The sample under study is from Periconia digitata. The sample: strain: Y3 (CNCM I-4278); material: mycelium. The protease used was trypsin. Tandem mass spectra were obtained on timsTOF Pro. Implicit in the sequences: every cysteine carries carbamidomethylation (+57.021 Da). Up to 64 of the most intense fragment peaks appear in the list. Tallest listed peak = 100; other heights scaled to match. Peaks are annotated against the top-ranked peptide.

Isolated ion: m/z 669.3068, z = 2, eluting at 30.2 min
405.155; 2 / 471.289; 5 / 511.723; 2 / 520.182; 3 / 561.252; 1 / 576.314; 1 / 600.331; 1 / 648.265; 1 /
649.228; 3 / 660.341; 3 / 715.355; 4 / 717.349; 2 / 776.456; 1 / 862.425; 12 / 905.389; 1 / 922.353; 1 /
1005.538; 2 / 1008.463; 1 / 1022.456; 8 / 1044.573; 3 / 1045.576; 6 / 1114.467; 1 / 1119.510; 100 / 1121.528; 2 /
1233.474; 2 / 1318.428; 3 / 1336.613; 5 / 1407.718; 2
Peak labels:
mz,ion
471.289,y4+
600.331,y5+
715.355,y6+
862.425,y7+
1022.456,y8+
1119.510,y9+
405.155,internal-FPC
520.182,internal-PCFD
649.228,internal-PCFDE
Potential peptides:
#1 AFPCFDEPNLK (prob. 99%)
Mods: only the fixed ones
Calculated monoisotopic mass: 1336.6122 Da
Mass error: -9.8 ppm
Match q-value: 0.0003
Source protein: Aminopeptidase (PDIGIT_LOCUS3962, A0A9W4U7V8)
Precursor neutral mass: 1336.599 Da
Order not shown by the fragments: A1-F2, P8-K11